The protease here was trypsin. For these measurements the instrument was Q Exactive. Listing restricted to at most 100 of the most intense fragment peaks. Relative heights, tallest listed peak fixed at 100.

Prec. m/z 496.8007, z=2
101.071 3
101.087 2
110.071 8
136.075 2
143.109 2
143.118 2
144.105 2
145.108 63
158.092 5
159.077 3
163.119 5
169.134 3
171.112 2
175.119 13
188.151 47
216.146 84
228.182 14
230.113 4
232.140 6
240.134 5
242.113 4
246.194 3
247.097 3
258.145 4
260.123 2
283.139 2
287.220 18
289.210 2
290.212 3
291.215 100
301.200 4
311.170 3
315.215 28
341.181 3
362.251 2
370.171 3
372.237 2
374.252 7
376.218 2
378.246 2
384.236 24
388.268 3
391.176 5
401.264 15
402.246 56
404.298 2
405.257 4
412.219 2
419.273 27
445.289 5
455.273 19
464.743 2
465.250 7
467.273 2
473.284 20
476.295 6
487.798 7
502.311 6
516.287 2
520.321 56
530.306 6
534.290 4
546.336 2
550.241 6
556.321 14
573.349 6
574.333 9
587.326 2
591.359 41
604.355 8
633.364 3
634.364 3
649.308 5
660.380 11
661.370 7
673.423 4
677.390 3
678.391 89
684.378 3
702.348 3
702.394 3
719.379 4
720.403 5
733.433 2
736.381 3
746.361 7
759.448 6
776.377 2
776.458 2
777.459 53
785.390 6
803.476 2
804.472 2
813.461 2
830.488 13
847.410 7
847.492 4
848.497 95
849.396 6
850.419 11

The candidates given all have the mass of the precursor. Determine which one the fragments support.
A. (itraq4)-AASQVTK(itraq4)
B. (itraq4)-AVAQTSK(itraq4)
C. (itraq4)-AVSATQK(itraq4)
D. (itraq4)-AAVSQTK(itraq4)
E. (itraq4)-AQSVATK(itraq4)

C.

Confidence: 99%
Matched peaks: [(101.07, "imm. Q"), (145.11, "intact tag"), (159.08, "internal SA"), (188.15, "a1"), (216.15, "b1"), (230.11, "internal TQ"), (240.13, "internal VSA-H2O"), (242.11, "internal SAT-H2O"), (258.15, "internal VSA"), (260.12, "internal SAT"), (287.22, "a2"), (291.22, "y1"), (315.22, "b2"), (374.25, "a3"), (384.24, "b3-H2O"), (401.26, "y2-H2O"), (402.25, "b3"), (419.27, "y2"), (445.29, "a4"), (455.27, "b4-H2O"), (473.28, "b4"), (487.80, "precursor-H2O 2+"), (502.31, "y3-H2O"), (520.32, "y3"), (546.34, "a5"), (556.32, "b5-H2O"), (573.35, "y4-H2O"), (574.33, "b5"), (591.36, "y4"), (660.38, "y5-H2O"), (661.37, "y5-NH3"), (678.39, "y5"), (684.38, "b6-H2O"), (702.39, "b6"), (759.45, "y6-H2O"), (777.46, "y6")]